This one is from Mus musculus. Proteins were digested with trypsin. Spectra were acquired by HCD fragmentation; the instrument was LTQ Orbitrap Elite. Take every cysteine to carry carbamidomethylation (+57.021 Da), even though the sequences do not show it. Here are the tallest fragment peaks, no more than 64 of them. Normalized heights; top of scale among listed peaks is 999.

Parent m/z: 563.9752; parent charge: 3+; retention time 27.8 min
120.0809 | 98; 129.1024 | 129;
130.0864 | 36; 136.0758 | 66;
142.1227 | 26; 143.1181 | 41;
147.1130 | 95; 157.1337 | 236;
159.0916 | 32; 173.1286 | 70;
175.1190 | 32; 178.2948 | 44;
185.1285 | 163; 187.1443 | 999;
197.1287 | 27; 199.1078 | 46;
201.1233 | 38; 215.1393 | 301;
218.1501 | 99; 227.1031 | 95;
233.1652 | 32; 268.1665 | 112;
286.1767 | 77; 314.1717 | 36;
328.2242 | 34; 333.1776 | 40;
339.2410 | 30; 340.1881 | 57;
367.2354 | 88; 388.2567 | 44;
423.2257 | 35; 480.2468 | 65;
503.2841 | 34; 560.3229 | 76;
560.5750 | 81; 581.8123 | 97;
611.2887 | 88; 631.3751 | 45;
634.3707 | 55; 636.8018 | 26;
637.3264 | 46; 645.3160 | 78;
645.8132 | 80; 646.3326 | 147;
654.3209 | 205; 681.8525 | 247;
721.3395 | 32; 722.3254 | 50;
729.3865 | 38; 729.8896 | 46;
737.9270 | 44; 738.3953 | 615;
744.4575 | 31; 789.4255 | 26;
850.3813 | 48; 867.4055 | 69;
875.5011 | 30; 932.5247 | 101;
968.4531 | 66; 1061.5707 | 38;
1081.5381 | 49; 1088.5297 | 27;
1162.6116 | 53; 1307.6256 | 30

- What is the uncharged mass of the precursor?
  1688.904 Da; that is (m/z − 1.00728) times 3.

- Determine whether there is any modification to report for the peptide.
  No modification to report.

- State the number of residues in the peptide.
  Length: 15 residues.

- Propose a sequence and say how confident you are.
  1) TILAETEGMLKDLQK (confidence 99%)

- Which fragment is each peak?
  147.11 is y1, 388.26 is y3, 503.28 is y4, 631.38 is y5, 744.46 is y6, 875.50 is y7, 932.52 is y8, 1061.57 is y9, 1162.61 is y10, 581.81 is y10^2+, 646.33 is y11^2+, 681.85 is y12^2+, 738.40 is y13^2+, 215.14 is b2, 328.22 is b3, 129.10 is y1-H2O, 130.09 is y1-NH3, 637.33 is y11-H2O^2+, 729.39 is y13-H2O^2+, 197.13 is b2-H2O, 187.14 is a2, 314.17 is internal LAE, 729.89 is y13-H2O^2+ isotope
Another precursor seems to contribute: ALTVPELTQQMFDAK [z=3] - 185.13 is b2, 218.15 is y2, 286.18 is b3, 333.18 is y3, 480.25 is y4, 611.29 is y5, 867.41 is y7, 968.45 is y8, 1081.54 is y9, 1307.63 is y11